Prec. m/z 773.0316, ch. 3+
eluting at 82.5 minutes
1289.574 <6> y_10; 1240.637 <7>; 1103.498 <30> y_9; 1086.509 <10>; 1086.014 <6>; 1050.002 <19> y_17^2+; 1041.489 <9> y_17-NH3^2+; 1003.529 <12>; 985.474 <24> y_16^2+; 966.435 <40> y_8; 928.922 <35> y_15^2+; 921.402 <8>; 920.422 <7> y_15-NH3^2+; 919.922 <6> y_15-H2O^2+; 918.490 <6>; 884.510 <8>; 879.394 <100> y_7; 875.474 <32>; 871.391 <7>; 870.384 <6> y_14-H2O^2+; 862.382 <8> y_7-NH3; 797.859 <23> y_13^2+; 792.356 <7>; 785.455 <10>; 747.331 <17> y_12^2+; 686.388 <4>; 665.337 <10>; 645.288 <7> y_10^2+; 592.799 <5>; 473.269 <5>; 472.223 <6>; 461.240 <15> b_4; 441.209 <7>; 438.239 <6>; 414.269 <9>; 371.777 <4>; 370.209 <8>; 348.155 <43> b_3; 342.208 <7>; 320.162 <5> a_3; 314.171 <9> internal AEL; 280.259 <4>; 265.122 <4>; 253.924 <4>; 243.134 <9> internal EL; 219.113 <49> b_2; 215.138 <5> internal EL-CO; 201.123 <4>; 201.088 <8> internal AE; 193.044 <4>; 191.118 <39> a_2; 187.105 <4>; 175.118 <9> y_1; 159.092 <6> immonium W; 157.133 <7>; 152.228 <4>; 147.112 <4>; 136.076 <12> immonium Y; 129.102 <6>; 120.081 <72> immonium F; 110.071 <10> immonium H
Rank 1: FAELVYTGFWHSPECEFVR, confident
Chemical formula: C110H149N25O29S
Mass error: +2.4 ppm
Share of listed intensity explained: 73%
Cleavages seen: 10 of 18
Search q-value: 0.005
Protein: Argininosuccinate synthase (Ass1, P16460)
Protein's organism: Mus musculus
Measured neutral mass: 2316.073 Da

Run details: The specimen is from Mus musculus. Nuclear/cytoplasmic protein kit extraction, sonication, acetone precipitation, trypsin digestion, DTT/IAA; nanoLC (EASY-nLC 1200, 25 cm C18, 90 min gradient) on Orbitrap Exploris 480 with FAIMS (-45/-65 V), DDA top-25 HCD. Experimental condition: material: primary myoblasts; genotype: floxed control (Tnf flox); time: 2 days differentiation; extract: nuclear protein fraction. Cleavage enzyme: trypsin. Run on Orbitrap Exploris 480, fragmented with HCD.